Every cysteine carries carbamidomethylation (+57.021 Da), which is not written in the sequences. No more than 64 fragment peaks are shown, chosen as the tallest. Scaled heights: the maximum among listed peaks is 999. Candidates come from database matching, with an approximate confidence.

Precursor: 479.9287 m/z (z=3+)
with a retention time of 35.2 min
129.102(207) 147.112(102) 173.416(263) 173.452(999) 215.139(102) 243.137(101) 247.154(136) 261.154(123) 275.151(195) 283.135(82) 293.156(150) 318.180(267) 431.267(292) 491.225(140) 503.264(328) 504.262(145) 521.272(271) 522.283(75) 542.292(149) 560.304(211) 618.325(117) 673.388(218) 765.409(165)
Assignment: (+42.01)-LHLDPFLEIGNK
Chance of being right: 0.85
Not ruled out: none found
Mods: acetylation on the N-terminus
Calculated mass: 1436.7664 Da
Mass error: -1.5 ppm
Intensity explained: 57%
Bonds covered: 9 of 11
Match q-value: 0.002
Protein: DNA-directed RNA polymerase subunit alpha (rpoA, Q8RE44)
Position in protein: 221-232
Observed mass: 1436.764 Da
Interpreted peaks: 147.112 y1+, 261.154 y2+, 318.180 y3+, 431.267 y4+, 560.304 y5+, 673.388 y6+, 293.156 b2+, 521.272 b4+, 618.325 b5+, 504.262 b8++, 129.102 y1-H2O+, 542.292 y5-H2O+, 275.151 b2-H2O+, 503.264 b4-H2O+

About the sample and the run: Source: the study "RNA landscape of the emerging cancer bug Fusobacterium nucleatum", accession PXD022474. Species of origin: Fusobacterium nucleatum subsp. nucleatum ATCC 23726. Sample conditions: strain: ATCC 23726. The peptides result from digestion with trypsin. The spectra come from Orbitrap Fusion, and fragmentation was by HCD.